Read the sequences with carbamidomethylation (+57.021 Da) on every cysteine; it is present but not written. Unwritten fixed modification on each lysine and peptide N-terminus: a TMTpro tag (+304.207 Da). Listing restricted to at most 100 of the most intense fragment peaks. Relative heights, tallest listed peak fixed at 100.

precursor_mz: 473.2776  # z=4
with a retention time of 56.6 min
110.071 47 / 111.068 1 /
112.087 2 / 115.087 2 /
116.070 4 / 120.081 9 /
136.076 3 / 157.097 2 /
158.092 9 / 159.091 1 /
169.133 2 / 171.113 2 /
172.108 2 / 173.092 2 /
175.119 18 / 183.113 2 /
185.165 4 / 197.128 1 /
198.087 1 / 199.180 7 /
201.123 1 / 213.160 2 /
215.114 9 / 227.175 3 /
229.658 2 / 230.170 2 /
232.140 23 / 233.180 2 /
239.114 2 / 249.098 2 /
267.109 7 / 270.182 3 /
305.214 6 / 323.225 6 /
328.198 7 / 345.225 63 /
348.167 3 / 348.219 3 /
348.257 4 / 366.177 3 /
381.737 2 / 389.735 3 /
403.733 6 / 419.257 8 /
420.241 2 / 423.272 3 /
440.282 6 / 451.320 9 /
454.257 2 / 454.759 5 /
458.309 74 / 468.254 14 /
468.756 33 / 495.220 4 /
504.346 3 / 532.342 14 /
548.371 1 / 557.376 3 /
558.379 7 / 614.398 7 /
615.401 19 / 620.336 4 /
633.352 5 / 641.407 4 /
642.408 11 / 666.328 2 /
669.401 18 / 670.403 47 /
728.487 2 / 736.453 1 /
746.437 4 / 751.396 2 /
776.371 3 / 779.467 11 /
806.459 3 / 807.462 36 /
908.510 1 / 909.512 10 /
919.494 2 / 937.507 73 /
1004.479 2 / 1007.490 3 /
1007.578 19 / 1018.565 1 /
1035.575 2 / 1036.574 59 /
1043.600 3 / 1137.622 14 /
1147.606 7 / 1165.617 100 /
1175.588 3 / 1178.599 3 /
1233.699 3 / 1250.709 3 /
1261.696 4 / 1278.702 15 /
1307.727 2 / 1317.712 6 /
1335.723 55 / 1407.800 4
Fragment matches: 175.119 y(1), 232.140 y(2), 345.225 y(3), 458.309 y(4), 229.658 y(4)^2, 557.376 y(5), 614.398 y(6), 419.257 b(1), 532.342 b(2), 669.401 b(3), 806.459 b(4), 403.733 b(4)^2, 468.254 b(5)^2, 158.092 y(1)-NH3, 215.114 y(2)-NH3, 328.198 y(3)-NH3, 504.346 a(2), 641.407 a(3), 270.182 LGV internal, 348.167 HEV-H2O internal, 366.177 HEV internal, 495.220 HEVE internal, 110.071 Imm-H, 112.087 Imm-R-NH3, 305.214 whole tag
Best match: NLHHEVELGVLLGR
Confidence: secure
Calculated monoisotopic mass: 1889.0808 Da
Precursor error: +0.3 ppm
Bond coverage: 11 of 13
Order taken from the database: V6-L8

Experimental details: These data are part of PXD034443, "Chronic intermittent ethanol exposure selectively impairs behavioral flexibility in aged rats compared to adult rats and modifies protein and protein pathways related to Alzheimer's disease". Species: Rattus norvegicus. Conditions of this sample: material: hippocampus; time: aged (70 weeks old at start); tmt mix: ethanol gavage and water gavage rats; fraction: 3. The digest was prepared with trypsin. Spectrometer: Q Exactive HF.